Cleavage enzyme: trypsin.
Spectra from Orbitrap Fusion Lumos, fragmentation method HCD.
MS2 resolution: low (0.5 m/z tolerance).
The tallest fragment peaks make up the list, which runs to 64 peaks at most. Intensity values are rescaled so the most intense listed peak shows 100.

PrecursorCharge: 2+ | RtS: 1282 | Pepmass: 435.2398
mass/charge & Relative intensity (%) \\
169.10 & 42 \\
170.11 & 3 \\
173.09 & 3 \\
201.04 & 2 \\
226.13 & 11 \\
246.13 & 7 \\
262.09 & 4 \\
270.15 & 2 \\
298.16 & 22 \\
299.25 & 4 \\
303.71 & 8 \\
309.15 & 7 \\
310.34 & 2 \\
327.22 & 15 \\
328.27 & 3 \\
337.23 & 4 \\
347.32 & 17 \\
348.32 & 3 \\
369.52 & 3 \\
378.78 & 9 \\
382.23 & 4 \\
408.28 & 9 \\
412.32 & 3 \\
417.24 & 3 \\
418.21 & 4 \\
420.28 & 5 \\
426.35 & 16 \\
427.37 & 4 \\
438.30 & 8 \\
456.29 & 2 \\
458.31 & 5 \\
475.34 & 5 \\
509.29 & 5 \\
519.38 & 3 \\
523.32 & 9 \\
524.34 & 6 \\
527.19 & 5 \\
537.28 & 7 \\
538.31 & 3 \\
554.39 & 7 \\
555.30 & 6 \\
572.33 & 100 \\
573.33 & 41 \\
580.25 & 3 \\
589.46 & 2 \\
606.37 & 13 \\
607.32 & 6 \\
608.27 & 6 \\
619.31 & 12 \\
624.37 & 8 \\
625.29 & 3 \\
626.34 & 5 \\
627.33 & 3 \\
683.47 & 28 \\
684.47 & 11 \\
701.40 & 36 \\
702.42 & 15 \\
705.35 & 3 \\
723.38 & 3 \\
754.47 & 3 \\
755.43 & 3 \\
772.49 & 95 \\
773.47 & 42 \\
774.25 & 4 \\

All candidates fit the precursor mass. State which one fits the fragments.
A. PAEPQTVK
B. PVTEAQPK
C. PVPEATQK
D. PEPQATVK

It's A: PAEPQTVK. Matched b and y ions per candidate: 11 for A, 7 for B, 3 for C and 7 for D.

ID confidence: 99%
Peak assignments:
m/z 169.10: b2+
m/z 246.13: y2+
m/z 270.15: a3+
m/z 298.16: b3+
m/z 347.32: y3+
m/z 426.35: parent-H2O++
m/z 458.31: y4-NH3+
m/z 475.34: y4+
m/z 523.32: b5+
m/z 554.39: y5-H2O+
m/z 572.33: y5+
m/z 573.33: y5+ 13C
m/z 606.37: b6-H2O+
m/z 624.37: b6+
m/z 625.29: b6+ 13C
m/z 683.47: y6-H2O+
m/z 684.47: y6-H2O+ 13C
m/z 701.40: y6+
m/z 702.42: y6+ 13C
m/z 705.35: b7-H2O+
m/z 723.38: b7+
m/z 754.47: y7-H2O+
m/z 755.43: y7-NH3+
m/z 772.49: y7+
m/z 773.47: y7+ 13C